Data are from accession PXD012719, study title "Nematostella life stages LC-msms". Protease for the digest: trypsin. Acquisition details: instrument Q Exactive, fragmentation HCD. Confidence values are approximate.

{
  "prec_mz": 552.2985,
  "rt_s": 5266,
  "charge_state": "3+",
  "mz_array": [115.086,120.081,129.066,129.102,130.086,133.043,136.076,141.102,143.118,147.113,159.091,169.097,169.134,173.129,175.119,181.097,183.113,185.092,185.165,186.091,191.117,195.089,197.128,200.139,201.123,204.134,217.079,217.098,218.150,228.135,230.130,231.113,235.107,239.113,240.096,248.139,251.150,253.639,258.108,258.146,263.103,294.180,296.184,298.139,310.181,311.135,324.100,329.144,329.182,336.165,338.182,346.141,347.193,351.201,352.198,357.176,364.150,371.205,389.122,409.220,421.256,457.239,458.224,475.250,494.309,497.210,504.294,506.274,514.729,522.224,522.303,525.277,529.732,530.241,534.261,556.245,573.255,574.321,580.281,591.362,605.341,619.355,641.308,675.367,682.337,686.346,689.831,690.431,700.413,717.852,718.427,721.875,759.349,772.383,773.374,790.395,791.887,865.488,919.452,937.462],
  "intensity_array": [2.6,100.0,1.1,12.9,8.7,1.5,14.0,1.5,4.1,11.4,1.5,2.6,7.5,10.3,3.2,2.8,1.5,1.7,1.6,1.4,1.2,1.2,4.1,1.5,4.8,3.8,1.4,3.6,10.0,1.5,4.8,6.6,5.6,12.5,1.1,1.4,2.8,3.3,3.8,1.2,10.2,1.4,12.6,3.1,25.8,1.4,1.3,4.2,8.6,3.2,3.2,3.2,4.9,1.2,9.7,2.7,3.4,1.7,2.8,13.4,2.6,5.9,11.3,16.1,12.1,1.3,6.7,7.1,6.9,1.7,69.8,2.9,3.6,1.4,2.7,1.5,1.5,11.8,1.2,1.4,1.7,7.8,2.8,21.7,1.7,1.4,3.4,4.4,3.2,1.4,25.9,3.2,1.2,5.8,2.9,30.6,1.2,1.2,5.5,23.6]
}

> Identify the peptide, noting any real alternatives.
THLGLPVFDTVQEAK 0.99

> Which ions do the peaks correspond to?
120.081 (imm(F)), 129.102 (y1-H2O), 130.086 (y1-NH3), 147.113 (y1), 169.134 (int(PV-CO)), 197.128 (int(PV)), 200.139 (y2-H2O), 201.123 (y2-NH3), 218.150 (y2), 228.135 (int(VQ)), 235.107 (int(FD-CO)), 239.113 (b2), 240.096 (int(QE-H2O)), 251.150 (int(HL)), 258.108 (int(QE)), 263.103 (int(FD)), 310.181 (b6++), 311.135 (int(QEA-H2O)), 329.144 (int(QEA)), 329.182 (y3-H2O), 346.141 (int(FDT-H2O)), 347.193 (y3), 352.198 (b3), 357.176 (int(VQE)), 364.150 (int(FDT)), 409.220 (b4), 421.256 (int(HLGL)), 457.239 (y4-H2O), 458.224 (y4-NH3), 475.250 (y4), 494.309 (a5), 504.294 (b5-H2O), 522.303 (b5), 574.321 (y5), 591.362 (a6), 619.355 (b6), 675.367 (y6), 690.431 (a7), 700.413 (b7-H2O), 718.427 (b7), 772.383 (y7-H2O), 773.374 (y7-NH3), 790.395 (y7), 865.488 (b8), 919.452 (y8-H2O), 937.462 (y8)

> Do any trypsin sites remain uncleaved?
Zero missed sites.

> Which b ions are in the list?
b2, b3, b4, b5, b6, b7 and b8.

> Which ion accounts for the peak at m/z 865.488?
Ion b8 is the peak at m/z 865.488: the first 8 residues (THLGLPVF), charge 1+.